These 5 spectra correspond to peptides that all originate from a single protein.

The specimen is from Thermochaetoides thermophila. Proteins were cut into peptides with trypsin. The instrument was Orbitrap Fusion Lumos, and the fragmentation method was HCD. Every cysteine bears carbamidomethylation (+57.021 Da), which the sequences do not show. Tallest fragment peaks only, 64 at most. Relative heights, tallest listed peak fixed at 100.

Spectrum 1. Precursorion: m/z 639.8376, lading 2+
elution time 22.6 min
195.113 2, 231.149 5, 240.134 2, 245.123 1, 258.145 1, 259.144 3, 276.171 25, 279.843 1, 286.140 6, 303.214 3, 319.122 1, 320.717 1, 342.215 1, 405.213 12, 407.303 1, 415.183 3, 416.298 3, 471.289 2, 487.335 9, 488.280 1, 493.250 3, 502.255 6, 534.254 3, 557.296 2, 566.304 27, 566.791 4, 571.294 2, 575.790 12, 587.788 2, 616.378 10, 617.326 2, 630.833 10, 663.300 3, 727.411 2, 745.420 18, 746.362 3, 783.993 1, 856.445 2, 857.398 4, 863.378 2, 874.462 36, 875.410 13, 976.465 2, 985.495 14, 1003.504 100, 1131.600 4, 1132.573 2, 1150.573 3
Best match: FKEEEEALRK
Chance of being right: 99%
Also possible: n/a
Labelled peaks:
195.113 2 n/a, 231.149 5 n/a, 240.134 2 int. KE-H2O, 245.123 1 n/a, 258.145 1 int. KE, 259.144 3 b2-NH3, 276.171 25 b2, 279.843 1 n/a, 286.140 6 n/a, 303.214 3 y2, 319.122 1 n/a, 320.717 1 n/a, 342.215 1 n/a, 405.213 12 b3, 407.303 1 n/a, 415.183 3 n/a, 416.298 3 y3, 471.289 2 n/a, 487.335 9 y4, 488.280 1 n/a, 493.250 3 y8-H2O++, 502.255 6 y8++, 534.254 3 b4, 557.296 2 y9-H2O++, 566.304 27 y9++, 566.791 4 b9++, 571.294 2 n/a, 575.790 12 n/a, 587.788 2 n/a, 616.378 10 y5, 617.326 2 n/a, 630.833 10 p-H2O++, 663.300 3 b5, 727.411 2 y6-H2O, 745.420 18 y6, 746.362 3 n/a, 783.993 1 n/a, 856.445 2 y7-H2O, 857.398 4 n/a, 863.378 2 b7, 874.462 36 y7, 875.410 13 n/a, 976.465 2 b8, 985.495 14 y8-H2O, 1003.504 100 y8, 1131.600 4 y9, 1132.573 2 b9, 1150.573 3 n/a

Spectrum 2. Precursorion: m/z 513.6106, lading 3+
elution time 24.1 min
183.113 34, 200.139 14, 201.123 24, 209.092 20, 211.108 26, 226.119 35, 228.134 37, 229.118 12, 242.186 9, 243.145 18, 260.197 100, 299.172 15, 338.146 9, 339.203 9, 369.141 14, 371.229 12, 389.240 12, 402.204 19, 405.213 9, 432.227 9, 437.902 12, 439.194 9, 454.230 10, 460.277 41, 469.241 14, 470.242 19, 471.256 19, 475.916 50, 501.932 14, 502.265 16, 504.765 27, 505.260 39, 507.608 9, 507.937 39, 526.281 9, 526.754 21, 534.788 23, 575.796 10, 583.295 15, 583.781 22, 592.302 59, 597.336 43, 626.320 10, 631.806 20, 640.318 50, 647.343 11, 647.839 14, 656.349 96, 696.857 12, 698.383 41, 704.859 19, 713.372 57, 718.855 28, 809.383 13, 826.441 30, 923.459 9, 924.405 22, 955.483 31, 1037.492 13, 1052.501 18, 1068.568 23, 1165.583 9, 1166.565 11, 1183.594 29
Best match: LNKDLEQTHAEIK
Chance of being right: 99%
Also possible: n/a
Labelled peaks:
183.113 34 n/a, 200.139 14 a2, 201.123 24 int. DL-CO, 209.092 20 n/a, 211.108 26 b2-NH3, 226.119 35 n/a, 228.134 37 b2, 229.118 12 int. DL, 242.186 9 y2-H2O, 243.145 18 int. NK, 260.197 100 y2, 299.172 15 y5++, 338.146 9 int. HAE, 339.203 9 b3-NH3, 369.141 14 n/a, 371.229 12 y3-H2O, 389.240 12 y3, 402.204 19 n/a, 405.213 9 y7-NH3++, 432.227 9 n/a, 437.902 12 y11+++, 439.194 9 int. THAE, 454.230 10 b4-NH3, 460.277 41 y4, 469.241 14 y8-H2O++, 470.242 19 n/a, 471.256 19 b4, 475.916 50 y12+++, 501.932 14 n/a, 502.265 16 n/a, 504.765 27 n/a, 505.260 39 n/a, 507.608 9 p-H2O+++, 507.937 39 p-NH3+++, 526.281 9 n/a, 526.754 21 n/a, 534.788 23 y9++, 575.796 10 b10++, 583.295 15 y10-H2O++, 583.781 22 n/a, 592.302 59 y10++, 597.336 43 y5, 626.320 10 n/a, 631.806 20 b11-NH3++, 640.318 50 b11++, 647.343 11 y11-H2O++, 647.839 14 y11-NH3++, 656.349 96 y11++, 696.857 12 b12++, 698.383 41 y6, 704.859 19 y12-NH3++, 713.372 57 n/a, 718.855 28 n/a, 809.383 13 n/a, 826.441 30 y7, 923.459 9 n/a, 924.405 22 n/a, 955.483 31 y8, 1037.492 13 n/a, 1052.501 18 n/a, 1068.568 23 y9, 1165.583 9 y10-H2O, 1166.565 11 y10-NH3, 1183.594 29 y10

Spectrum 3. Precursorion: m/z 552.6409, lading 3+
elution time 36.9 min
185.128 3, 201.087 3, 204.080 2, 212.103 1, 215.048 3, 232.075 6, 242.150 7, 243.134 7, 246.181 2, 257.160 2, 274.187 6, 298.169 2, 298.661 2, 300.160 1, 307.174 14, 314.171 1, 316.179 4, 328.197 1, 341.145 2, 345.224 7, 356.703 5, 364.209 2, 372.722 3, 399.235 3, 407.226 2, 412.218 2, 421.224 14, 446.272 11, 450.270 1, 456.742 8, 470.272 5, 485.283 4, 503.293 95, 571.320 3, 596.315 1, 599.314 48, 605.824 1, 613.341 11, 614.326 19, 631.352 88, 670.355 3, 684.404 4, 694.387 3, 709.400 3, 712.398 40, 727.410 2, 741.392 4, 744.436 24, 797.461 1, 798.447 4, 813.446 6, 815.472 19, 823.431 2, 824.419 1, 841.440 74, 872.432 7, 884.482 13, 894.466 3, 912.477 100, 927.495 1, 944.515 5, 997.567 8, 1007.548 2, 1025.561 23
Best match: RLEAELEALQGTAVR
Chance of being right: 99%
Also possible: n/a
Labelled peaks:
185.128 3 int. AL, 201.087 3 int. EA, 204.080 2 n/a, 212.103 1 n/a, 215.048 3 n/a, 232.075 6 n/a, 242.150 7 int. LQ, 243.134 7 int. LE, 246.181 2 n/a, 257.160 2 y2-NH3, 274.187 6 y2, 298.169 2 n/a, 298.661 2 n/a, 300.160 1 b5++, 307.174 14 y6-H2O++, 314.171 1 int. LEA, 316.179 4 y6++, 328.197 1 y3-NH3, 341.145 2 n/a, 345.224 7 y3, 356.703 5 b6++, 364.209 2 y7-NH3++, 372.722 3 y7++, 399.235 3 b3, 407.226 2 n/a, 412.218 2 b7-H2O++, 421.224 14 b7++, 446.272 11 y4, 450.270 1 n/a, 456.742 8 b8++, 470.272 5 b4, 485.283 4 y5-H2O, 503.293 95 y5, 571.320 3 a5, 596.315 1 n/a, 599.314 48 b5, 605.824 1 b11++, 613.341 11 y6-H2O, 614.326 19 y6-NH3, 631.352 88 y6, 670.355 3 n/a, 684.404 4 a6, 694.387 3 b6-H2O, 709.400 3 n/a, 712.398 40 b6, 727.410 2 y7-NH3, 741.392 4 n/a, 744.436 24 y7, 797.461 1 y8-H2O, 798.447 4 y8-NH3, 813.446 6 a7, 815.472 19 y8, 823.431 2 b7-H2O, 824.419 1 b7-NH3, 841.440 74 b7, 872.432 7 n/a, 884.482 13 a8, 894.466 3 b8-H2O, 912.477 100 b8, 927.495 1 y9-NH3, 944.515 5 y9, 997.567 8 a9, 1007.548 2 b9-H2O, 1025.561 23 b9

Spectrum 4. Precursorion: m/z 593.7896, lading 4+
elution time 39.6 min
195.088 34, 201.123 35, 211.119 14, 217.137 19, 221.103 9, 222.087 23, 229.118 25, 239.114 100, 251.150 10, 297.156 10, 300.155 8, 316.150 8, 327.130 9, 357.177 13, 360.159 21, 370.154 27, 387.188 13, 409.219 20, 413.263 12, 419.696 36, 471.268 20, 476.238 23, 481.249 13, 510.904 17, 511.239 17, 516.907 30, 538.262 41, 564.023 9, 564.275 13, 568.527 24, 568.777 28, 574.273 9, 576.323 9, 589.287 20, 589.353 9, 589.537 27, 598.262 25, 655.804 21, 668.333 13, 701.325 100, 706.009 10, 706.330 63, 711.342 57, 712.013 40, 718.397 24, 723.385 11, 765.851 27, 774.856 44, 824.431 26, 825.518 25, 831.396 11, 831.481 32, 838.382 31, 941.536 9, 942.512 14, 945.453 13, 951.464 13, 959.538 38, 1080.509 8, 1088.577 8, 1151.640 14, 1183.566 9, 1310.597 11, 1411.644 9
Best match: THMLDLIHTTEELHYEAYR
Chance of being right: 99%
Also possible: n/a
Labelled peaks:
195.088 34 n/a, 201.123 35 int. LD-CO, 211.119 14 a2, 217.137 19 n/a, 221.103 9 b2-H2O, 222.087 23 n/a, 229.118 25 int. LD, 239.114 100 b2, 251.150 10 int. IH, 297.156 10 n/a, 300.155 8 n/a, 316.150 8 n/a, 327.130 9 n/a, 357.177 13 n/a, 360.159 21 int. MLD, 370.154 27 b3, 387.188 13 n/a, 409.219 20 y3, 413.263 12 n/a, 419.696 36 y6++, 471.268 20 n/a, 476.238 23 y7++, 481.249 13 b8++, 510.904 17 n/a, 511.239 17 n/a, 516.907 30 y12+++, 538.262 41 y4, 564.023 9 n/a, 564.275 13 n/a, 568.527 24 y18++++, 568.777 28 y18++++ M+1, 574.273 9 n/a, 576.323 9 n/a, 589.287 20 p-H2O++++, 589.353 9 n/a, 589.537 27 p-NH3++++, 598.262 25 b5, 655.804 21 y10++, 668.333 13 y16+++, 701.325 100 y5, 706.009 10 n/a, 706.330 63 y11++, 711.342 57 b6, 712.013 40 y17+++, 718.397 24 n/a, 723.385 11 n/a, 765.851 27 y12-H2O++, 774.856 44 y12++, 824.431 26 b7, 825.518 25 n/a, 831.396 11 y13++, 831.481 32 n/a, 838.382 31 y6, 941.536 9 n/a, 942.512 14 n/a, 945.453 13 y15++, 951.464 13 y7, 959.538 38 n/a, 1080.509 8 y8, 1088.577 8 n/a, 1151.640 14 n/a, 1183.566 9 n/a, 1310.597 11 y10, 1411.644 9 y11

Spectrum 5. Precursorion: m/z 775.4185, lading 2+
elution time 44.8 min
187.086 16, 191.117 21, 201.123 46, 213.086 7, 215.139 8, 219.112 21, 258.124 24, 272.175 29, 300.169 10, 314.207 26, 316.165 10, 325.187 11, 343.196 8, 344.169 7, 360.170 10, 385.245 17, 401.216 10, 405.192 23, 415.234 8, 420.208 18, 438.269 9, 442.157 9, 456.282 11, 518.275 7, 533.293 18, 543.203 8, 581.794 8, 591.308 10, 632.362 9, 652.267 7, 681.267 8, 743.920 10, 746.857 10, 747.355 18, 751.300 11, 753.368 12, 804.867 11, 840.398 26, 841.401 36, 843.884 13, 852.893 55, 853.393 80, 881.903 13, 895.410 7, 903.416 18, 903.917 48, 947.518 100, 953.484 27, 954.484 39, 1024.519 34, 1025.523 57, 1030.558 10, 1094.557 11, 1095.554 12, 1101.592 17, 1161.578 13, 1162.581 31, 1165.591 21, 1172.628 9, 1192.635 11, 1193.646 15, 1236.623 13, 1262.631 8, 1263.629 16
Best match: SLIAAM(ox)PFAVIGSEK
Chance of being right: 99%
Also possible: n/a
Labelled peaks:
187.086 16 n/a, 191.117 21 n/a, 201.123 46 b2, 213.086 7 n/a, 215.139 8 n/a, 219.112 21 n/a, 258.124 24 n/a, 272.175 29 n/a, 300.169 10 n/a, 314.207 26 b3, 316.165 10 int. PFA, 325.187 11 n/a, 343.196 8 y7-H2O++, 344.169 7 n/a, 360.170 10 n/a, 385.245 17 b4, 401.216 10 n/a, 405.192 23 n/a, 415.234 8 int. PFAV, 420.208 18 y4, 438.269 9 b5-H2O, 442.157 9 n/a, 456.282 11 b5, 518.275 7 n/a, 533.293 18 y5, 543.203 8 n/a, 581.794 8 n/a, 591.308 10 n/a, 632.362 9 y6, 652.267 7 n/a, 681.267 8 n/a, 743.920 10 n/a, 746.857 10 n/a, 747.355 18 n/a, 751.300 11 n/a, 753.368 12 n/a, 804.867 11 n/a, 840.398 26 n/a, 841.401 36 n/a, 843.884 13 n/a, 852.893 55 n/a, 853.393 80 n/a, 881.903 13 n/a, 895.410 7 n/a, 903.416 18 n/a, 903.917 48 n/a, 947.518 100 y9, 953.484 27 n/a, 954.484 39 n/a, 1024.519 34 n/a, 1025.523 57 n/a, 1030.558 10 y10-CH4SO, 1094.557 11 y10, 1095.554 12 y10 M+1, 1101.592 17 y11-CH4SO, 1161.578 13 n/a, 1162.581 31 n/a, 1165.591 21 y11, 1172.628 9 y12-CH4SO, 1192.635 11 n/a, 1193.646 15 n/a, 1236.623 13 y12, 1262.631 8 n/a, 1263.629 16 n/a
Probable co-eluting peptide: FAWLTPDNDTHALSYSAAWR, charge 3, m/z 774.70; its peaks: b2 219.112, b3 405.192, b4 518.275, y6 753.368, y7 840.398, y8 953.484, y9 1024.519, y10 1161.578, y11 1262.631

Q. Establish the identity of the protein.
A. Putative GTP binding protein (CTHT_0061230, G0SF92, Chaetomium thermophilum).

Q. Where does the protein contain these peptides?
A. SLIAAMPFAVIGSEK (223-237), THMLDLIHTTEELHYEAYR (277-295), FKEEEEALRK (317-326), LNKDLEQTHAEIK (353-365), RLEAELEALQGTAVR (366-380).

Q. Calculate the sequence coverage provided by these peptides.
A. 19%, that is 72 of 385 residues.